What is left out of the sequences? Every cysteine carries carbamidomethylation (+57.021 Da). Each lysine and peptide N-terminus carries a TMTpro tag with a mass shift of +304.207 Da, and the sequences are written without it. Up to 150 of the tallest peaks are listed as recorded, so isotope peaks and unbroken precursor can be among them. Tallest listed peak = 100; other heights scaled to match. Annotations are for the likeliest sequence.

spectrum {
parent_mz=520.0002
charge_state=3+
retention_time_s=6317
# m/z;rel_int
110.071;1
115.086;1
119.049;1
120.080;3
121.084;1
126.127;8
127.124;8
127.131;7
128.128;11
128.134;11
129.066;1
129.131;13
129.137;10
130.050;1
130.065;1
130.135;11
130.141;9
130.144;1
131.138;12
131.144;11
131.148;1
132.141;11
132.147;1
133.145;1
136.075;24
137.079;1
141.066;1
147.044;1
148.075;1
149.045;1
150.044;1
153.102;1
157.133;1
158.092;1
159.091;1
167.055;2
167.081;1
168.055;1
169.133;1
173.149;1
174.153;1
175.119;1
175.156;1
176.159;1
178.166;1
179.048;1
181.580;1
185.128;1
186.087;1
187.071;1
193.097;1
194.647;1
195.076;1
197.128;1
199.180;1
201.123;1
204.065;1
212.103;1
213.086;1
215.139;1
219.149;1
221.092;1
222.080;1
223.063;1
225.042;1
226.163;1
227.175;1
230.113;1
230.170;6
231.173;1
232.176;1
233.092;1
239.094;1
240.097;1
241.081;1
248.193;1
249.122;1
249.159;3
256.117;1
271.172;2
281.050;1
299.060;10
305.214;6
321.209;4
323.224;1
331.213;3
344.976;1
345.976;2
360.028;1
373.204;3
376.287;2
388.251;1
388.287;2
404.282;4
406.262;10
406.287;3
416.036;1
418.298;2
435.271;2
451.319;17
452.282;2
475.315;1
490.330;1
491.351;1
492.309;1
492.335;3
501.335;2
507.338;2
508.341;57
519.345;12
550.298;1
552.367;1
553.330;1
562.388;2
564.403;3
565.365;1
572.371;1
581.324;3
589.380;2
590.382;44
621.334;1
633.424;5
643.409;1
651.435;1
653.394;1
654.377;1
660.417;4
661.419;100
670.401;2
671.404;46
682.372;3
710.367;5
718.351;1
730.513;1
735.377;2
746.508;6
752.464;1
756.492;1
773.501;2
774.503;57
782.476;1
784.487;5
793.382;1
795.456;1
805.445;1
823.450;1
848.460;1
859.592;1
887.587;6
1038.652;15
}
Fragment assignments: b4 at 661.419, y2 at 508.341, b5 at 774.503, y3 at 671.404, b3 at 590.382, Imm-Y at 136.075, y1 at 451.319, tag reporter at 129.131, tag reporter at 131.138, tag reporter at 131.144, tag reporter at 132.141, tag reporter at 128.134, tag reporter at 130.135, tag reporter at 128.128, b1 at 406.262, tag reporter at 129.137, tag reporter at 130.141, tag reporter at 127.124, tag reporter at 126.127, tag reporter at 127.131, a5 at 746.508, intact tag at 305.214, b6 at 887.587, a4 at 633.424, y4 at 784.487, b2-H2O at 501.335, a3 at 562.388, a2 at 491.351, internal LI-CO at 199.180, internal YG at 221.092, Imm-Y iso1 at 137.079, internal YG-CO at 193.097, y2-H2O at 490.330, b4-H2O at 643.409, a6 at 859.592, y3-H2O at 653.394, tag reporter at 132.147, b3-H2O at 572.371, y3-NH3 at 654.377, y1++ at 226.163, internal LI at 227.175, internal IA at 185.128, tag reporter at 133.145, internal IA-CO at 157.133, b5-H2O at 756.492, tag reporter at 131.148, tag reporter at 130.144
Candidates:
1) TIAALIYGK - confident
PTMs: only the fixed ones
Monoisotopic mass: 1556.9787 Da
Mass error: +0.0 ppm
Matched intensity: 77%
Bond coverage: 7 of 8
Precursor neutral mass: 1556.979 Da

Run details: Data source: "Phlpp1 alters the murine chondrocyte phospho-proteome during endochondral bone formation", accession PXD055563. Sample: Mus musculus. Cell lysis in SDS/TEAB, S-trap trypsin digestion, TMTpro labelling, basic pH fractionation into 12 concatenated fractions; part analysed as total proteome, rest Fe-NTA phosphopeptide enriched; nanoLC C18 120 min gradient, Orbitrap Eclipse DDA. Conditions of this sample: material: chondrocytes; extract: total protein (unenriched); fraction: 03. The peptides come from proteins digested with trypsin.